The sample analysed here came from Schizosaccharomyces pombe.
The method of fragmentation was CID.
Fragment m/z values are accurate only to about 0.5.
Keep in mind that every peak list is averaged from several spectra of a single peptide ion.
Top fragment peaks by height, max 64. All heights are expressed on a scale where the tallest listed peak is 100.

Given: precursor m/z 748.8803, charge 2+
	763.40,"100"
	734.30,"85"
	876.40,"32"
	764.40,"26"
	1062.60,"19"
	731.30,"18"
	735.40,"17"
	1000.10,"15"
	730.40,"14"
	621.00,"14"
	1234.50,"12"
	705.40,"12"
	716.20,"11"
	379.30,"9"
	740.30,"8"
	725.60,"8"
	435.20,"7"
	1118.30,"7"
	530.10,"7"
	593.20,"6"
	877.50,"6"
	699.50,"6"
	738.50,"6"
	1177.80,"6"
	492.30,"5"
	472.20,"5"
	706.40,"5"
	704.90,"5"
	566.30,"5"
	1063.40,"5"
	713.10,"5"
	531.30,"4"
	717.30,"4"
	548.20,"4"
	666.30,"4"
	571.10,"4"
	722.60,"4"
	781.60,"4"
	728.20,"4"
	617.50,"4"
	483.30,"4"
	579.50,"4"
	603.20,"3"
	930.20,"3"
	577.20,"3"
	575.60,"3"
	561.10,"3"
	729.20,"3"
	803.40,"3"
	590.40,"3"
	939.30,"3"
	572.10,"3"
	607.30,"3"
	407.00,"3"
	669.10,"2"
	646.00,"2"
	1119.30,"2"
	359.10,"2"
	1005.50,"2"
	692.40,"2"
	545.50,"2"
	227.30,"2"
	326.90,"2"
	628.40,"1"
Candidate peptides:
#1 VYGDWLPSSIFGR [very high, 99%]
Mods: none
Molecular formula: C71H101N17O19
Theoretical neutral mass: 1495.7460 Da
Source protein: Alpha-1,3/1,6-mannosyltransferase alg2 (alg2, Q96WW6)
Fragment annotation:
	763.40,"100" [y7+]
	734.30,"85" [b6+]
	876.40,"32" [y8+]
	764.40,"26" [y7+ M+1]
	1062.60,"19" [y9+]
	731.30,"18" [unassigned]
	735.40,"17" [b6+ M+1]
	1000.10,"15" [unassigned]
	730.40,"14" [unassigned]
	621.00,"14" [b5+]
	1234.50,"12" [y11+]
	705.40,"12" [unassigned]
	716.20,"11" [b6-H2O+]
	379.30,"9" [y3+]
	740.30,"8" [unassigned]
	725.60,"8" [unassigned]
	435.20,"7" [b4+]
	1118.30,"7" [unassigned]
	530.10,"7" [unassigned]
	593.20,"6" [a5+]
	877.50,"6" [y8+ M+1]
	699.50,"6" [y12++]
	738.50,"6" [unassigned]
	1177.80,"6" [unassigned]
	492.30,"5" [y4+]
	472.20,"5" [unassigned]
	706.40,"5" [unassigned]
	704.90,"5" [unassigned]
	566.30,"5" [unassigned]
	1063.40,"5" [y9+ M+1]
	713.10,"5" [unassigned]
	531.30,"4" [unassigned]
	717.30,"4" [b6-H2O+ M+1]
	548.20,"4" [unassigned]
	666.30,"4" [y6+]
	571.10,"4" [unassigned]
	722.60,"4" [unassigned]
	781.60,"4" [unassigned]
	728.20,"4" [unassigned]
	617.50,"4" [unassigned]
	483.30,"4" [unassigned]
	579.50,"4" [y5+]
	603.20,"3" [b5-H2O+]
	930.20,"3" [unassigned]
	577.20,"3" [unassigned]
	575.60,"3" [unassigned]
	561.10,"3" [unassigned]
	729.20,"3" [unassigned]
	803.40,"3" [a7+]
	590.40,"3" [unassigned]
	939.30,"3" [unassigned]
	572.10,"3" [unassigned]
	607.30,"3" [unassigned]
	407.00,"3" [unassigned]
	669.10,"2" [unassigned]
	646.00,"2" [unassigned]
	1119.30,"2" [unassigned]
	359.10,"2" [unassigned]
	1005.50,"2" [b9+]
	692.40,"2" [unassigned]
	545.50,"2" [unassigned]
	227.30,"2" [unassigned]
	326.90,"2" [unassigned]
	628.40,"1" [unassigned]